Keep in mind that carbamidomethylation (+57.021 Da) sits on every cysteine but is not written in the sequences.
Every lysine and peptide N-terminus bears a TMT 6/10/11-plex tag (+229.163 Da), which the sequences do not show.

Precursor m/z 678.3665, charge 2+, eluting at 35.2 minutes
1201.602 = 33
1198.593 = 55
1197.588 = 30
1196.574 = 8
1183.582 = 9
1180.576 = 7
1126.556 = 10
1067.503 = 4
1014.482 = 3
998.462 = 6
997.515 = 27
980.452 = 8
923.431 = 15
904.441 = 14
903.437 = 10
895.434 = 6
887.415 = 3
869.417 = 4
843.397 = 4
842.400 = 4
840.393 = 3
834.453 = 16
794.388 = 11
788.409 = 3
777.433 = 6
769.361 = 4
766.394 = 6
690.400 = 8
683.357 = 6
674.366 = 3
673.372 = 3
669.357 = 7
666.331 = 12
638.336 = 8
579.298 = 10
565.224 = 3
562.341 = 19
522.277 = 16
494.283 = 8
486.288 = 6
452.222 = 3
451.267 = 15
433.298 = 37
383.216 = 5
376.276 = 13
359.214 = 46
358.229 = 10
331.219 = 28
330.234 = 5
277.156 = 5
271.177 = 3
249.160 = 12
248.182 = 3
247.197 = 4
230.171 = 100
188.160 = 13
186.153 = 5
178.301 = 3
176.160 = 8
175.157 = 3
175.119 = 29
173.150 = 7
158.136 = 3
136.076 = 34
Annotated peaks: 376.276 = y1+ +K, 433.298 = y2+ +G, 562.341 = y3+ +E, 690.400 = y4+ +Q, 777.433 = y5+ +S, 834.453 = y6+ +G, 997.515 = y7+ +Y, 359.214 = b1+ +E, 522.277 = b2+ +Y, 579.298 = b3+ +G, 666.331 = b4+ +S, 794.388 = b5+ +Q, 923.431 = b6+ +E, 980.452 = b7+ +G, 673.372 = y4-NH3+, 331.219 = a1+, 494.283 = a2+, 638.336 = a4+, 766.394 = a5+, 895.434 = a6+, 669.357 = precursor-H2O++, 136.076 = immonium Y, 230.171 = cleaved tag
Proposed peptide: EYGSQEGK, 99%
Calculated monoisotopic mass: 1354.7134 Da; Mass error: +3.7 ppm; Share of listed intensity explained: 55%; Cleavages seen: 7 of 7; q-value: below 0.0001; Protein match: RNA-binding protein 10 (Rbm10, Q99KG3); Observed mass: 1354.718 Da; Order not shown by the fragments: none
Further peaks fit a co-eluting peptide: QQSTNDYIR (2+, m/z 677.35): 175.119 = y1+, 451.267 = y3+, 486.288 = b2+, 674.366 = b4+, 788.409 = b5+, 903.437 = b6+

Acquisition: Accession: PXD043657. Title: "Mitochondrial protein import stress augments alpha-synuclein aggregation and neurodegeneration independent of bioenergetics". The sample was taken from Mus musculus. Sample conditions: material: spinal cord, Triton X-100 insoluble fraction; extract: 0.5% Triton X-100 insoluble fraction. The proteins had been digested by trypsin. Recorded on Orbitrap Fusion Lumos.